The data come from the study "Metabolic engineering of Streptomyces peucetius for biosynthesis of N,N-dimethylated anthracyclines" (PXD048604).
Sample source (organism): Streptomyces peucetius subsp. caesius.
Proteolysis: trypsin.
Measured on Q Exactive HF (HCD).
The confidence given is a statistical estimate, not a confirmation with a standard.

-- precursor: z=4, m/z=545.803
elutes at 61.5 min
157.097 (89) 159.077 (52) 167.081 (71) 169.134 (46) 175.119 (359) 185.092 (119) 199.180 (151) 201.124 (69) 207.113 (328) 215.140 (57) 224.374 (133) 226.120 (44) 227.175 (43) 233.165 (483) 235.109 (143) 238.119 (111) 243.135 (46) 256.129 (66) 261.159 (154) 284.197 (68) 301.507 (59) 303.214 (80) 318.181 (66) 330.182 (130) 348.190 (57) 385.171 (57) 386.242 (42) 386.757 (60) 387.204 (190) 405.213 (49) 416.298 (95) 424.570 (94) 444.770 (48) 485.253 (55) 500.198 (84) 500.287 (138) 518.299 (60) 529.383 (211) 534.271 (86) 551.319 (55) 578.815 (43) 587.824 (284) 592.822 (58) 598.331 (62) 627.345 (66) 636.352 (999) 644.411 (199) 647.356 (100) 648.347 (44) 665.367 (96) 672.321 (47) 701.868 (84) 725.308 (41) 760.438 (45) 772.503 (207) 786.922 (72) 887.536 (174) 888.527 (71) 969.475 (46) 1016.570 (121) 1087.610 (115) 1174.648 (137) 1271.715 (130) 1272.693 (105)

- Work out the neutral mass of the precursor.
  The value is 2179.183 Da, the product of (m/z − 1.00728) and 4.

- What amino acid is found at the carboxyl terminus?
  Arginine (R).

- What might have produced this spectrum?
  FLSFIGLMPSAEDKDLIKR (0.99)

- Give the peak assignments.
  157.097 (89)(internal PS-28) 159.077 (52)(internal SA) 167.081 (71)(internal PS-18) 169.134 (46)(?) 175.119 (359)(y1) 185.092 (119)(internal PS) 199.180 (151)(internal LI-28) 201.124 (69)(internal LS) 207.113 (328)(internal SF-28) 215.140 (57)(?) 224.374 (133)(?) 226.120 (44)(?) 227.175 (43)(internal LI) 233.165 (483)(a2) 235.109 (143)(internal SF) 238.119 (111)(internal PSA-18) 243.135 (46)(?) 256.129 (66)(internal PSA) 261.159 (154)(b2) 284.197 (68)(internal IGL) 301.507 (59)(?) 303.214 (80)(y2) 318.181 (66)(internal FIG) 330.182 (130)(b3-18) 348.190 (57)(b3) 385.171 (57)(internal PSAE) 386.242 (42)(?) 386.757 (60)(y6(2+)) 387.204 (190)(?) 405.213 (49)(internal SFIG) 416.298 (95)(y3) 424.570 (94)(y11(3+)) 444.770 (48)(?) 485.253 (55)(?) 500.198 (84)(internal PSAED) 500.287 (138)(?) 518.299 (60)(?) 529.383 (211)(y4) 534.271 (86)(?) 551.319 (55)(?) 578.815 (43)(y10-18(2+)) 587.824 (284)(y10(2+)) 592.822 (58)(?) 598.331 (62)(?) 627.345 (66)(y11-18(2+)) 636.352 (999)(y11(2+)) 644.411 (199)(y5) 647.356 (100)(b6-18) 648.347 (44)(?) 665.367 (96)(b6) 672.321 (47)(?) 701.868 (84)(y12(2+)) 725.308 (41)(?) 760.438 (45)(b7-18) 772.503 (207)(y6) 786.922 (72)(y14(2+)) 887.536 (174)(y7) 888.527 (71)(?) 969.475 (46)(?) 1016.570 (121)(y8) 1087.610 (115)(y9) 1174.648 (137)(y10) 1271.715 (130)(?) 1272.693 (105)(?)

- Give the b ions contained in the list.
  b2, b3 and b6.

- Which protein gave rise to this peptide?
  Signal peptidase I (lepB, A0ABY6ILV6), residues 138 to 156.

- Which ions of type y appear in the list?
  y1, y2, y3, y4, y5, y6, y7, y8, y9, y10, y11, y12 and y14.

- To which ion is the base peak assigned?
  m/z: 636.352 | Ion: y11(2+) | Description: the last 11 residues (PSAEDKDLIKR), charge 2+